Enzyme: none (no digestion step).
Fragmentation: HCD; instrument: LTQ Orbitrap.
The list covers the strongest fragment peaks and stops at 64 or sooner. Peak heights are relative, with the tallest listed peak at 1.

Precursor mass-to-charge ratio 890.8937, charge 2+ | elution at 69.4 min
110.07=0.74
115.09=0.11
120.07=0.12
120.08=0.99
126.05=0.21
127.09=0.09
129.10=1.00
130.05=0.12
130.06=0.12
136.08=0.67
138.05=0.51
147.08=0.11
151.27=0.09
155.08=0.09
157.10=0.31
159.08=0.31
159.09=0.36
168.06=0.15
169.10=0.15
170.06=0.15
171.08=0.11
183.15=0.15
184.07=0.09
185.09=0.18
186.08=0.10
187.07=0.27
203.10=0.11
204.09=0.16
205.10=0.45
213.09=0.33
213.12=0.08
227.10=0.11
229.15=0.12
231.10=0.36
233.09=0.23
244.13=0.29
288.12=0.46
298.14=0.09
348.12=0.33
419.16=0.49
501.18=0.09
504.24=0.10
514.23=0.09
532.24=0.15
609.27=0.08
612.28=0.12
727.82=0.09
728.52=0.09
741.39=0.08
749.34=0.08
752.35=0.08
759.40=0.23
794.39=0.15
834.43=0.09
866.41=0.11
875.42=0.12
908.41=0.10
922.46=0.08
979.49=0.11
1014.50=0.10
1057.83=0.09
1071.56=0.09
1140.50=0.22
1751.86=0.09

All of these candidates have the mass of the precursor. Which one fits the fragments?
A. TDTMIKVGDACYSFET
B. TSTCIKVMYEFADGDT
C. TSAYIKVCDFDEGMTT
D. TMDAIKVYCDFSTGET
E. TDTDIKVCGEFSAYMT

D; TMDAIKVYCDFSTGET.

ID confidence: very strong
Annotation:
immonium F 120.08
immonium Y 136.08
b4 419.16
y3-18 288.12
a2 205.10
y2-18 231.10
b3 348.12
b2 233.09
b7 759.40
b10 1140.50
b5 532.24
y1 120.07
a5 504.24
b5-18 514.23
b8 922.46
b7-18 741.39